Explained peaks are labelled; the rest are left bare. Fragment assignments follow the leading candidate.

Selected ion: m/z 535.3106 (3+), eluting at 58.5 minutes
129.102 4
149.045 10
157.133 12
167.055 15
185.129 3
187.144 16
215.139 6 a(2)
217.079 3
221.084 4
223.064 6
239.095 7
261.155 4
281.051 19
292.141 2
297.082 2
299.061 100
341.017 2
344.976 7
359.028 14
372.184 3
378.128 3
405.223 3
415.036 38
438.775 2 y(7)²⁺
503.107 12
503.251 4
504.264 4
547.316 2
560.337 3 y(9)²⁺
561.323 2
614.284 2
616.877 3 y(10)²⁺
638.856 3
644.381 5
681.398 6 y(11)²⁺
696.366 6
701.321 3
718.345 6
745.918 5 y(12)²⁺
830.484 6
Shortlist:
#1 IEEIKDFLLTARR	0.90
Calculated monoisotopic mass: 1602.9093 Da; Mass error: +0.4 ppm; Share of listed intensity explained: 7%; Bonds covered: 5 of 12; From protein: Large ribosomal subunit protein eL38 (Rpl38, Q9JJI8); Position in protein: 5-17; Species: Mus musculus; Precursor neutral mass: 1602.910 Da; Stretches of unproven order: K5-D6, F7-R13

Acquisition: The origin of the sample is Mus musculus. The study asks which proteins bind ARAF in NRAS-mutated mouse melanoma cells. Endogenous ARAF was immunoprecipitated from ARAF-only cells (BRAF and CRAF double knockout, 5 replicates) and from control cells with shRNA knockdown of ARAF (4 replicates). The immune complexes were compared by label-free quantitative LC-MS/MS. Sample conditions: strain: NRAS-mutated mouse melanoma cells; material: cultured melanoma cells; medium: HAM F-12 with 10% fetal bovine serum; extract: anti-ARAF immunoprecipitation, on-bead tryptic digest. Protein digestion was performed with trypsin. Instrument and fragmentation method: Q Exactive HF-X, HCD.